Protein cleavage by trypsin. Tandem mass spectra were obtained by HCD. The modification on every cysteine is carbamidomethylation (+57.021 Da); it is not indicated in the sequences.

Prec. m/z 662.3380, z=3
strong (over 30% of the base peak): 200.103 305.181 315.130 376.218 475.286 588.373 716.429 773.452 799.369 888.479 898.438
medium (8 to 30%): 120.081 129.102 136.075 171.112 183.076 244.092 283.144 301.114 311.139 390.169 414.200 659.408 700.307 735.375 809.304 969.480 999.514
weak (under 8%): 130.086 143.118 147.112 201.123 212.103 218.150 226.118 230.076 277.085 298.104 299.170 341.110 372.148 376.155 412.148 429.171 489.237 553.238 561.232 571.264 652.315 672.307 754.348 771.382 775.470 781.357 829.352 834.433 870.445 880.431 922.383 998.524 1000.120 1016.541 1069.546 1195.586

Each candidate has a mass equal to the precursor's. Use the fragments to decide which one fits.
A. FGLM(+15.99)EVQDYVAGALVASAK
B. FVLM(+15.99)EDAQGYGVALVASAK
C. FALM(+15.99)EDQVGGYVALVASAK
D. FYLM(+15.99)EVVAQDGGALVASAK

Selected: D, FYLM(+15.99)EVVAQDGGALVASAK.

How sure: 99%
Annotated peaks: y(1) +K (147.112); y(2) +A (218.150); y(3) +S (305.181); y(4) +A (376.218); y(5) +V (475.286); y(6) +L (588.373); y(7) +A (659.408); y(8) +G (716.429); y(9) +G (773.452); y(10) +D (888.479); y(11) +Q (1016.541); b(2) +FY (311.139); b(4) +LM(+15.99) (571.264); b(5) +E (700.307); b(6) +V (799.369); b(7) +V (898.438); b(8) +A (969.480); y(1)-H2O (129.102); y(1)-NH3 (130.086); y(2)-NH3 (201.123); y(11)-H2O (998.524); y(11)-NH3 (999.514); b(6)-CH4SO (735.375); b(6)-H2O (781.357); b(7)-H2O (880.431); a(2) (283.144); a(5) (672.307); a(7) (870.445); VA-CO internal (143.118); VA internal (171.112); AQ internal (200.103); DGG internal (230.076); QD internal (244.092); M(+15.99)E internal (277.085); VAQ internal (299.170); QDG internal (301.114); AQD internal (315.130); AQDG internal (372.148); M(+15.99)EV internal (376.155); LM(+15.99)E internal (390.169); VAQD internal (414.200); LM(+15.99)EV internal (489.237); imm(F) (120.081); imm(Y) (136.075)